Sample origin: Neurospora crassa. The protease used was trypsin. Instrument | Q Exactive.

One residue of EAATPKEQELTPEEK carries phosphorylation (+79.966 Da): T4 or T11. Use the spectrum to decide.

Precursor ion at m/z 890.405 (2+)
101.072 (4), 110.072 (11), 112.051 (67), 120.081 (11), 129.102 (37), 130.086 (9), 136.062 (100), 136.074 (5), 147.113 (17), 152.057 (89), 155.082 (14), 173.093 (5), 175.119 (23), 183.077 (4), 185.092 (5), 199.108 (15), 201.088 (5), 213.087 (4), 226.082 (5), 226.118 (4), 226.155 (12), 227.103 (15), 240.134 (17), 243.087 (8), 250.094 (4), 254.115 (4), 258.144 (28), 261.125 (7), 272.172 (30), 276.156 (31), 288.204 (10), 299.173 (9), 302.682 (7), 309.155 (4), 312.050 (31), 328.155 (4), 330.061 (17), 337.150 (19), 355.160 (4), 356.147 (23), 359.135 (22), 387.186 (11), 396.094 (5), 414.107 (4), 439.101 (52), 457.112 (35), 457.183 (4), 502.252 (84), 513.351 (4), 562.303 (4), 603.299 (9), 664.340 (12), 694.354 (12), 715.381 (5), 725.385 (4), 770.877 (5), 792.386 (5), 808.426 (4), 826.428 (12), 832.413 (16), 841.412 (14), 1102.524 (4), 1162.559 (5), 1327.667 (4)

On the basis of y5 at 603.299, y11^2 at 664.340 and y9 at 1102.524, the site that fits is T4, not T11. The modification is assigned to T4: EAAT(ph)PKEQELTPEEK.

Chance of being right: 99%
Assignments: 101.072 -> imm Q, 129.102 -> y1-H2O, 130.086 -> y1-NH3, 147.113 -> y1, 173.093 -> a2, 183.077 -> b2-H2O, 201.088 -> b2, 254.115 -> b3-H2O, 258.144 -> y2-H2O, 276.156 -> y2, 355.160 -> b4-H3PO4, 356.147 -> internal PEE, 387.186 -> y3-H2O, 502.252 -> y4, 603.299 -> y5, 664.340 -> y11^2, 725.385 -> internal PKEQEL, 841.412 -> prec-H3PO4^2, 1102.524 -> y9, 1327.667 -> y11